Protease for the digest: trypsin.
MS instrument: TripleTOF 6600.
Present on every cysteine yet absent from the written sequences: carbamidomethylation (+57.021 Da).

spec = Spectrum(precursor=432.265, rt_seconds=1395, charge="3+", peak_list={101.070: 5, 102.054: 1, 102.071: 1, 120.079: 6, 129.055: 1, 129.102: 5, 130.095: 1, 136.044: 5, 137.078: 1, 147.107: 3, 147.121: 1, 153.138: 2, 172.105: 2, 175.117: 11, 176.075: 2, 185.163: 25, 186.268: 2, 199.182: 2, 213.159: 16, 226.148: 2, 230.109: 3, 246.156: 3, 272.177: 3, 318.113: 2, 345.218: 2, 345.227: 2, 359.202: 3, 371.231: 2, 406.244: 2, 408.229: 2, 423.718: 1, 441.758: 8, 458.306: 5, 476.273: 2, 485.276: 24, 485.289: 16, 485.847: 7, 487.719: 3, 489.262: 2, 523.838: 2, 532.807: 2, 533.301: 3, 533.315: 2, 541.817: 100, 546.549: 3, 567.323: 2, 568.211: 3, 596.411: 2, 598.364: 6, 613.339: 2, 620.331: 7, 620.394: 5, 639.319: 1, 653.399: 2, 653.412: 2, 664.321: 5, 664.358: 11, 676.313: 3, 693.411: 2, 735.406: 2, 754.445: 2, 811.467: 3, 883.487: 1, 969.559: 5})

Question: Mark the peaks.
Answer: y(1) +R (175.117), y(3) +PV (371.231), y(5) +PK (596.411), y(6) +G (653.412), y(7) +T (754.445), y(8) +G (811.467), y(8)²⁺ (406.244), y(9)²⁺ +A (441.758), y(10) +S (969.559), y(10)²⁺ (485.276), y(11)²⁺ +L (541.817), y(12)²⁺ +L (598.364), b(2) +VL (213.159), y(10)-H2O²⁺ (476.273), y(11)-H2O²⁺ (532.807), y(11)-NH3²⁺ (533.301), a(2) (185.163), internal-AGT (230.109), y(11)-H2O²⁺ 13C (533.315)

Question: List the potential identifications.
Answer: VLLSAGTGPKPVR - very high, 99%

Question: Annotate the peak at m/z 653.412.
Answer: The annotation at m/z 653.412 is y(6), which stands for the last 6 residues (GPKPVR), charge 1+.

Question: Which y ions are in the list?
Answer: y1, y3, y5, y6, y7, y8, y9, y10, y11 and y12.

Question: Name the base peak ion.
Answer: Assignment for m/z 541.817: y(11)²⁺, i.e. the last 11 residues (LSAGTGPKPVR), charge 2+.

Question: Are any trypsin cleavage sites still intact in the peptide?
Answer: None were missed.